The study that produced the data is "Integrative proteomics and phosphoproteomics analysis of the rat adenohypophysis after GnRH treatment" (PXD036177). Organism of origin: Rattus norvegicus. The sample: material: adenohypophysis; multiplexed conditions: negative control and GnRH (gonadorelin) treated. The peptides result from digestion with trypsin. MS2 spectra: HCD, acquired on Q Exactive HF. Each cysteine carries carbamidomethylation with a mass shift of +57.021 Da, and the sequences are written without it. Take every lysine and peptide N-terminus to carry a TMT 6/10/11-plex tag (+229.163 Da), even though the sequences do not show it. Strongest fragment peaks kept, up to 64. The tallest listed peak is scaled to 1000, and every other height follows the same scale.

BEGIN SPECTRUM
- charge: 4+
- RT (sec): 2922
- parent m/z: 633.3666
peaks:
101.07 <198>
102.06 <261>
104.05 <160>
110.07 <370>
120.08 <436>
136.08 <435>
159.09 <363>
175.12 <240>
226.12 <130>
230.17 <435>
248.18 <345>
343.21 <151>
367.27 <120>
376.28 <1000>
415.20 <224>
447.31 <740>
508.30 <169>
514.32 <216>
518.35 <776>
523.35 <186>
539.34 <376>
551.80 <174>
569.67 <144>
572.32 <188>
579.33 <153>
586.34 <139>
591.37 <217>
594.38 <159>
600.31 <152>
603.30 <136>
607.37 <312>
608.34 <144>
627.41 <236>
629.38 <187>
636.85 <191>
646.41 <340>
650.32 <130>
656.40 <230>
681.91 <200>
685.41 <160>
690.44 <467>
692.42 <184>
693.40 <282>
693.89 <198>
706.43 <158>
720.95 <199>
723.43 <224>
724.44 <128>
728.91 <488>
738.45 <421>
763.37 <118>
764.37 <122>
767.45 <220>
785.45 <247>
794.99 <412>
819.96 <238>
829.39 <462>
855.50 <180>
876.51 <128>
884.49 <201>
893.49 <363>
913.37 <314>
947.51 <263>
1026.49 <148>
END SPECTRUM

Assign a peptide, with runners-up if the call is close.
IQDLEHHLGLALSEVQAAK
ID confidence: confident, 99%

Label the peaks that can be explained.
376.28 = y1; 447.31 = y2; 518.35 = y3; 646.41 = y4; 586.34 = b3; 551.80 = b7++; 608.34 = b8++; 636.85 = b9++; 693.40 = b10++; 728.91 = b11++; 785.45 = b12++; 893.49 = b14++; 629.38 = y4-NH3; 706.43 = y12-NH3++; 947.51 = b6-H2O; 819.96 = b13-H2O++; 884.49 = b14-H2O++; 101.07 = imm Q; 102.06 = imm E; 110.07 = imm H; 230.17 = intact tag

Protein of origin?
RAB GTPase activating protein 1 (Rabgap1, D3ZX42), residues 1024 to 1042.